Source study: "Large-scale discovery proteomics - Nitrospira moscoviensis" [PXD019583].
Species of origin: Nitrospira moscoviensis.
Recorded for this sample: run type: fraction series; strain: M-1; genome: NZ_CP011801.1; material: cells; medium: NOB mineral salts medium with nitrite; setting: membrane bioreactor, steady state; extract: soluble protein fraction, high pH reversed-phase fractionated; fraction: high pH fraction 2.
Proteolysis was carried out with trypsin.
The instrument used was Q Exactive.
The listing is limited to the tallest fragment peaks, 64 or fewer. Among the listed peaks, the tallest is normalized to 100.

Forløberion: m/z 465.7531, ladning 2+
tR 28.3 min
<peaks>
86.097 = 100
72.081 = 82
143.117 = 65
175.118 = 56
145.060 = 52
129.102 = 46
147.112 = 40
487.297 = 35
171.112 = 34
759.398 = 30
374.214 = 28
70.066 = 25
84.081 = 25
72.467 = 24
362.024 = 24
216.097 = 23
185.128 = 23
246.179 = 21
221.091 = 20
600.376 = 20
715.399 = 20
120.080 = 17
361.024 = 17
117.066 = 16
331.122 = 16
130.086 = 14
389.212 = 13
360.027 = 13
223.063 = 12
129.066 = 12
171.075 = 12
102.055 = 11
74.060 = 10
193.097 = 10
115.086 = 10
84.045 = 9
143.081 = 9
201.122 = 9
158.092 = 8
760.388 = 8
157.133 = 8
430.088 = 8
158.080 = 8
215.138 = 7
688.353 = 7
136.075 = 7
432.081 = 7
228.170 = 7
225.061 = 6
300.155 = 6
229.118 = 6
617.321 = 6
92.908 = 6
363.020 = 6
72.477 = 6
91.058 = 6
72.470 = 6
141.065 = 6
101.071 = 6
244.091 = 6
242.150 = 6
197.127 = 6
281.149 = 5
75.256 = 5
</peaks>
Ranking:
* SGADLLAQR	0.99
Elemental formula: C38H67N13O14; Calculated mass: 929.4930 Da; Share of listed intensity explained: 34%; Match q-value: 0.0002; Source protein: UDP-N-acetylmuramoyl-L-alanyl-D-glutamate--2,6-diaminopimelate ligase (murE, A0A0K2G7X0); Protein positions: 266-274; Measured neutral mass: 929.492 Da; Residues the ladder does not order: S1-G2, A7-Q8
Peaks accounted for:
<peaks>
86.097 = 100 <imm L/I>
72.081 = 82 <n/a>
143.117 = 65 <n/a>
175.118 = 56 <y1>
145.060 = 52 <b2>
129.102 = 46 <n/a>
147.112 = 40 <n/a>
487.297 = 35 <y4>
171.112 = 34 <n/a>
759.398 = 30 <n/a>
374.214 = 28 <y3>
70.066 = 25 <n/a>
84.081 = 25 <n/a>
72.467 = 24 <n/a>
362.024 = 24 <n/a>
216.097 = 23 <b3>
185.128 = 23 <n/a>
246.179 = 21 <n/a>
221.091 = 20 <n/a>
600.376 = 20 <y5>
715.399 = 20 <y6>
120.080 = 17 <n/a>
361.024 = 17 <n/a>
117.066 = 16 <a2>
331.122 = 16 <b4>
130.086 = 14 <n/a>
389.212 = 13 <n/a>
360.027 = 13 <n/a>
223.063 = 12 <n/a>
129.066 = 12 <n/a>
171.075 = 12 <n/a>
102.055 = 11 <n/a>
74.060 = 10 <n/a>
193.097 = 10 <n/a>
115.086 = 10 <n/a>
84.045 = 9 <imm Q-17>
143.081 = 9 <n/a>
201.122 = 9 <n/a>
158.092 = 8 <y1-17>
760.388 = 8 <n/a>
157.133 = 8 <n/a>
430.088 = 8 <n/a>
158.080 = 8 <n/a>
215.138 = 7 <n/a>
688.353 = 7 <n/a>
136.075 = 7 <n/a>
432.081 = 7 <n/a>
228.170 = 7 <n/a>
225.061 = 6 <n/a>
300.155 = 6 <internal ADL>
229.118 = 6 <n/a>
617.321 = 6 <n/a>
92.908 = 6 <n/a>
363.020 = 6 <n/a>
72.477 = 6 <n/a>
91.058 = 6 <n/a>
72.470 = 6 <n/a>
141.065 = 6 <n/a>
101.071 = 6 <imm Q>
244.091 = 6 <internal GAD>
242.150 = 6 <n/a>
197.127 = 6 <n/a>
281.149 = 5 <n/a>
75.256 = 5 <n/a>
</peaks>